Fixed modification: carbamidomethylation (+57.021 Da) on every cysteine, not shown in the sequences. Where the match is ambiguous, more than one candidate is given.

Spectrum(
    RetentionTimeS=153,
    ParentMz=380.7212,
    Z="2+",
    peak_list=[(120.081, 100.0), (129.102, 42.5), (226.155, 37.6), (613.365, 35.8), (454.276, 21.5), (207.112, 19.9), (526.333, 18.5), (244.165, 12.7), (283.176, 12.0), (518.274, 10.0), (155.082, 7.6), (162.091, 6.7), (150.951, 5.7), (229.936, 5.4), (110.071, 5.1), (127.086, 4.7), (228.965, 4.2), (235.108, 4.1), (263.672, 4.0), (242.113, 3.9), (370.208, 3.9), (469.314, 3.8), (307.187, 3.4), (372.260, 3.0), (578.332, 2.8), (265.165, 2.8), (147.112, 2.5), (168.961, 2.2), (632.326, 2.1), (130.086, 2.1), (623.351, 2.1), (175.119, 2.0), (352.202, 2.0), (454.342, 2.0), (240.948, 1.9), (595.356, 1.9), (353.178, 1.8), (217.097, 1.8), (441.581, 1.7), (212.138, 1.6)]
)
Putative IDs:
  FSGPKPK (confidence 99%)
Mods: none
Elemental formula: C36H57N9O9
Theoretical neutral mass: 759.4279 Da
Matched intensity: 80%
Observed mass: 759.428 Da
Residues the ladder does not order: none
Assigned peaks:
120.081,immonium F
127.086,internal GP-CO
129.102,y1-H2O
130.086,y1-NH3
147.112,y1
155.082,internal GP
207.112,a2
217.097,b2-H2O
226.155,y2-H2O
235.108,b2
242.113,internal SGP
244.165,y2
263.672,y5++
283.176,internal GPK
307.187,y6++
370.208,internal SGPK
372.260,y3
469.314,y4
526.333,y5
595.356,y6-H2O
613.365,y6

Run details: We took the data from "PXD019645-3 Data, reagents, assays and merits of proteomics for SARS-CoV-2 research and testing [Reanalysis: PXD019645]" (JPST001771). The sample: material: cells. The peptides result from digestion with trypsin. Mass spectrometer: Orbitrap Fusion Lumos.